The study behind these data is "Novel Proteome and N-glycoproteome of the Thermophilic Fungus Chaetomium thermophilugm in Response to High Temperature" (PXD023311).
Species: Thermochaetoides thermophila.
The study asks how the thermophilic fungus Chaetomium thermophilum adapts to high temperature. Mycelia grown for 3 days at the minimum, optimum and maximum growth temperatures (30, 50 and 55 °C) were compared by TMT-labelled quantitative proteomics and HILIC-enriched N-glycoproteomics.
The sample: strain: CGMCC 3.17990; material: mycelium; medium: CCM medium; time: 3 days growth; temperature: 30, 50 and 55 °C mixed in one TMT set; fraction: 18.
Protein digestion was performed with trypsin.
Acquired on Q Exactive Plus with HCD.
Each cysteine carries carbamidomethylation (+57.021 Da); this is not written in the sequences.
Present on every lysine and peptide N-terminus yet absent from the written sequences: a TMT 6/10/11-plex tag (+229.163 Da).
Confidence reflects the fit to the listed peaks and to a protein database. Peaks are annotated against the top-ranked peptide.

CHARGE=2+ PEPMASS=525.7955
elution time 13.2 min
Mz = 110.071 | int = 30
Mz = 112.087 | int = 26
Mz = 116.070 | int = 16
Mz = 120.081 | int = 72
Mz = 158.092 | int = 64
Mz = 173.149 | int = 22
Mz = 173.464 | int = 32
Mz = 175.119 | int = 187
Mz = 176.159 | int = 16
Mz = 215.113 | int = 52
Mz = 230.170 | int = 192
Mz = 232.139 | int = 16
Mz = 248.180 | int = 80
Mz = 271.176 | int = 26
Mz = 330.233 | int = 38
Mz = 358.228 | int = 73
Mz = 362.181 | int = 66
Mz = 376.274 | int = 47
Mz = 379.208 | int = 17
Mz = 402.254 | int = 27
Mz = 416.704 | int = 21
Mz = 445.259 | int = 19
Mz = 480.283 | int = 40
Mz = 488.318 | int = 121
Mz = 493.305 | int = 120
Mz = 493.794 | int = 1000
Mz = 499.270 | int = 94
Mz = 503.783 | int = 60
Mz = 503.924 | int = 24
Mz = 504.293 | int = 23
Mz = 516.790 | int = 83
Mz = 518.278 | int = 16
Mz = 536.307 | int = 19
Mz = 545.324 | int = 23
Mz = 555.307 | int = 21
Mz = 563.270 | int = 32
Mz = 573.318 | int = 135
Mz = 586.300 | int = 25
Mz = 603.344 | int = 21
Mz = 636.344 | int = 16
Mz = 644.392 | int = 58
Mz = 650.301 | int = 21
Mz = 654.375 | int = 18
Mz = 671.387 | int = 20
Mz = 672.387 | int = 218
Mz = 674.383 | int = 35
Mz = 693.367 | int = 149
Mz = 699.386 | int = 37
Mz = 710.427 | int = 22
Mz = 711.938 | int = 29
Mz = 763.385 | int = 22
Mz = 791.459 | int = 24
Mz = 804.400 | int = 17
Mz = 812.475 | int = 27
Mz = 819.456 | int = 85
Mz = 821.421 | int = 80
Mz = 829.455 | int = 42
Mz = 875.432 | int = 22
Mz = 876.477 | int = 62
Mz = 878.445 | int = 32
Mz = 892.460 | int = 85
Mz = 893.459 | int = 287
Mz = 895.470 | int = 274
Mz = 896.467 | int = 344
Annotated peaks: 175.119 y1 | 232.139 y2 | 379.208 y3 | 636.344 y6 | 693.367 y7 | 358.228 b1 | 573.318 b4 | 672.387 b5 | 819.456 b6 | 876.477 b7 | 158.092 y1-NH3 | 215.113 y2-NH3 | 362.181 y3-NH3 | 555.307 b4-H2O | 654.375 b5-H2O | 330.233 a1 | 545.324 a4 | 644.392 a5 | 791.459 a6 | 516.790 parent-H2O 2+ | 112.087 Imm-R-NH3 | 120.081 Imm-F | 230.170 tag ion
Peptide candidates:
1. QGGTVFGR (99%)
Matched intensity: 34%; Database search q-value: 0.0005; Protein match: Ribosomal RNA-processing protein 43 (CTHT_0014300, G0S1P1); Residues whose order the peaks leave open: G3-T4